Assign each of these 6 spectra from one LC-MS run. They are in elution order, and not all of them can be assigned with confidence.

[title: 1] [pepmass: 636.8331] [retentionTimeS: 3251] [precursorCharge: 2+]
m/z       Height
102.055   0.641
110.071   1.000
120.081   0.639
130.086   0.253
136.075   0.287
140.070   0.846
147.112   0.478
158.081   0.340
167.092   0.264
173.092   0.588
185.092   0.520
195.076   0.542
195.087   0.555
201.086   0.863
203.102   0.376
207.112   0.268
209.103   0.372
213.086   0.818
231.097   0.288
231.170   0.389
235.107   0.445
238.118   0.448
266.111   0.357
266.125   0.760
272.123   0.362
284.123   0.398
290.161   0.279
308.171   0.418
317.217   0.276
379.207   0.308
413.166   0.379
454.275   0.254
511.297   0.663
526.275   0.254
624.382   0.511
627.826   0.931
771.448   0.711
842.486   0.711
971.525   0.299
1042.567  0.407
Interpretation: ETAEAFLGHAVK 99%
Fragment assignments: 102.055 = a_1, 110.071 = imm(H), 120.081 = imm(F), 130.086 = y_1-NH3, 147.112 = y_1, 167.092 = int. GH-CO, 173.092 = int. TA, 195.087 = int. GH, 201.086 = int. AE, 203.102 = a_2, 209.103 = int. HA, 213.086 = b_2-H2O, 231.097 = b_2, 266.125 = int. GHA, 272.123 = int. AEA, 284.123 = b_3-H2O, 308.171 = int. LGH, 317.217 = y_3, 379.207 = int. LGHA, 413.166 = b_4-H2O, 454.275 = y_4, 511.297 = y_5, 624.382 = y_6, 627.826 = precursor-H2O(2+), 771.448 = y_7, 842.486 = y_8, 971.525 = y_9, 1042.567 = y_10

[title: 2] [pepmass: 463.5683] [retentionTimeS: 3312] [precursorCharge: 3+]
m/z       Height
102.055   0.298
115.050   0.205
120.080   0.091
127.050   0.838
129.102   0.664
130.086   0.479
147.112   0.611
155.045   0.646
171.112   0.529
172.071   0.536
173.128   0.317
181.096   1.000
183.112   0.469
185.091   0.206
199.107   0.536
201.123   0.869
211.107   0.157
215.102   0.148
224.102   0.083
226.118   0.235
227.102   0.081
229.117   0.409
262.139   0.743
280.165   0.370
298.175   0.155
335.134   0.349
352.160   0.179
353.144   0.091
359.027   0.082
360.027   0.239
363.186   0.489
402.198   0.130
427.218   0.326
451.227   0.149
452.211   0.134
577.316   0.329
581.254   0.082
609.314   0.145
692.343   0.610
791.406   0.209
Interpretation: GNPTVEVDLTTDK 99%
Fragment assignments: 102.055 = imm(E), 129.102 = y_1-H2O, 130.086 = y_1-NH3, 147.112 = y_1, 155.045 = b_2-NH3, 172.071 = b_2, 262.139 = y_2, 280.165 = int. PTV-H2O, 298.175 = int. PTV, 352.160 = b_4-H2O, 353.144 = b_4-NH3, 363.186 = y_3, 427.218 = int. PTVE, 451.227 = b_5-H2O, 452.211 = b_5-NH3, 577.316 = y_5, 581.254 = b_6-NH3, 609.314 = y_11(2+), 692.343 = y_6, 791.406 = y_7

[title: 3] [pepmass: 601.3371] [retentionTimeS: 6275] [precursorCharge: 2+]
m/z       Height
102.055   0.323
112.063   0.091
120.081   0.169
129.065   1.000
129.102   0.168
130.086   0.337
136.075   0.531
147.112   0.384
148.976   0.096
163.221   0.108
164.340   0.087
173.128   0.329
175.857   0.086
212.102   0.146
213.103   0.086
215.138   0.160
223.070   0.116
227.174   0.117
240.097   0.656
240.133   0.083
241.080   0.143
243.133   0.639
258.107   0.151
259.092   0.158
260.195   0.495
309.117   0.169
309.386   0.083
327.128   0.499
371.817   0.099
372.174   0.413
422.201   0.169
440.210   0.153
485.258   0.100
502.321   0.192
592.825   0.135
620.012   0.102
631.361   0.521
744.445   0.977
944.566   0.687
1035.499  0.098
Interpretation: EQSLLEELLK 98%
Fragment assignments: 102.055 = a_1, 129.102 = y_1-H2O, 130.086 = y_1-NH3, 147.112 = y_1, 215.138 = int. LE-CO, 227.174 = int. LL, 240.097 = b_2-H2O, 241.080 = b_2-NH3, 243.133 = int. LE, 258.107 = b_2, 259.092 = int. EE, 260.195 = y_2, 327.128 = b_3-H2O, 372.174 = int. LEE, 440.210 = b_4-H2O, 485.258 = int. LLEE, 502.321 = y_4, 592.825 = precursor-NH3(2+), 631.361 = y_5, 744.445 = y_6, 944.566 = y_8

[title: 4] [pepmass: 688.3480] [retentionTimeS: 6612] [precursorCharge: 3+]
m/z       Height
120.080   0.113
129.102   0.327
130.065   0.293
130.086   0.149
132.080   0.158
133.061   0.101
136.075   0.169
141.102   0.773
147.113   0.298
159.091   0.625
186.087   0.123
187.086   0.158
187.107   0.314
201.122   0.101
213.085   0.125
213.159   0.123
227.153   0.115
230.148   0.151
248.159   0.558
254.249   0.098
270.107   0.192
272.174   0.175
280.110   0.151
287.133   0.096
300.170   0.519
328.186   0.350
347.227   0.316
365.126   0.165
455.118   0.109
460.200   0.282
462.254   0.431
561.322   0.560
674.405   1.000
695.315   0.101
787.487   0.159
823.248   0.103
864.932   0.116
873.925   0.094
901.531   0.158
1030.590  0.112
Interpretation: IWC[Carbamidomethyl]FGPDGTGANILVDVTK 99%
Fragment assignments: 120.080 = imm(F), 129.102 = y_1-H2O, 130.086 = y_1-NH3, 147.113 = y_1, 159.091 = imm(W), 186.087 = int. AN, 201.122 = int. VT, 213.085 = int. PD, 213.159 = int. LV, 230.148 = y_2-H2O, 248.159 = y_2, 270.107 = int. GPD, 272.174 = a_2, 287.133 = int. GTGA, 300.170 = b_2, 328.186 = int. LVD, 347.227 = y_3, 365.126 = int. C[Carbamidomethyl]FG, 460.200 = b_3, 462.254 = y_4, 561.322 = y_5, 674.405 = y_6, 787.487 = y_7, 873.925 = y_17-NH3(2+), 901.531 = y_8

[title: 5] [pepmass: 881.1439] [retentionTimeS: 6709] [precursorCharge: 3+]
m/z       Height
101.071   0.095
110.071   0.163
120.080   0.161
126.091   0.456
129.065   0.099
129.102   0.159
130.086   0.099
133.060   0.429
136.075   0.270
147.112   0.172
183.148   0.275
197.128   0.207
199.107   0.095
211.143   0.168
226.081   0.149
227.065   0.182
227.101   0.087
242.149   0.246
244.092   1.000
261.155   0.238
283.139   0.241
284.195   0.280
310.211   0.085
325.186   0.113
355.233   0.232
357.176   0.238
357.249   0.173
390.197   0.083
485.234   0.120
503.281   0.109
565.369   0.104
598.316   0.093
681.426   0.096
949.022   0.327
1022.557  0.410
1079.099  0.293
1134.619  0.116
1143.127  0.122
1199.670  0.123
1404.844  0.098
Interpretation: DQLQIFPEEHPVLLTEAPLNPLK 90%
Fragment assignments: 101.071 = imm(Q), 110.071 = imm(H), 120.080 = imm(F), 129.102 = y_1-H2O, 130.086 = y_1-NH3, 147.112 = y_1, 183.148 = int. PL-CO, 197.128 = int. PV, 199.107 = int. PE-CO, 211.143 = int. PL, 226.081 = b_2-H2O, 227.065 = b_2-NH3, 227.101 = int. PE, 242.149 = int. QL, 244.092 = b_2, 310.211 = int. PVL, 325.186 = int. PLN, 355.233 = int. LQI, 357.176 = b_3, 357.249 = y_3, 485.234 = b_4, 598.316 = b_5, 681.426 = y_6, 949.022 = y_17(2+), 1022.557 = y_18(2+), 1079.099 = y_19(2+), 1134.619 = y_20-NH3(2+), 1143.127 = y_20(2+), 1199.670 = y_21(2+), 1404.844 = y_13

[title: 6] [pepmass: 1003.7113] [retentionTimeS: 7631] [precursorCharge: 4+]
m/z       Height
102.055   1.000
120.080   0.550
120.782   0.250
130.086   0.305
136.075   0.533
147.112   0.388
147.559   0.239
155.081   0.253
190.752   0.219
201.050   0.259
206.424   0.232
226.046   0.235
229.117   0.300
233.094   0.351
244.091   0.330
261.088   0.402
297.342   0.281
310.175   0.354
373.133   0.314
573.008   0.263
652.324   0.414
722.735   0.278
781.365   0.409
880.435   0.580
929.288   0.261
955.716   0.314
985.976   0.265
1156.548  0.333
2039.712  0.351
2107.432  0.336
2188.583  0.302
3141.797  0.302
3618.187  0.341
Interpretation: METASVVEASGDGETEDAHALLAEIEEAEFVENEVYK 60%; or anything else 40%
Fragment assignments: 102.055 = imm(E), 120.080 = imm(F), 130.086 = y_1-NH3, 136.075 = imm(Y), 147.112 = y_1, 229.117 = int. VE, 233.094 = a_2, 244.091 = int. EN, 261.088 = b_2, 310.175 = y_2, 373.133 = int. ENE, 652.324 = y_5, 781.365 = y_6, 880.435 = y_7, 1156.548 = y_9

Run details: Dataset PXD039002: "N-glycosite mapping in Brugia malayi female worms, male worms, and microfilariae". Sample organism: Brugia malayi. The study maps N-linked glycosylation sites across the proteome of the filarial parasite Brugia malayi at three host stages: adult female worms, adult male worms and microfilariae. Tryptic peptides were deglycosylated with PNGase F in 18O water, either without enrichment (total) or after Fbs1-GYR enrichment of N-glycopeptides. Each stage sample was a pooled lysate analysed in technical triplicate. The sample: material: whole worms; time: adult female; treatment: PNGase F deglycosylation in 18O water; extract: total tryptic peptides (no enrichment). Digestion was done with trypsin. Recorded with HCD fragmentation (instrument: Q Exactive).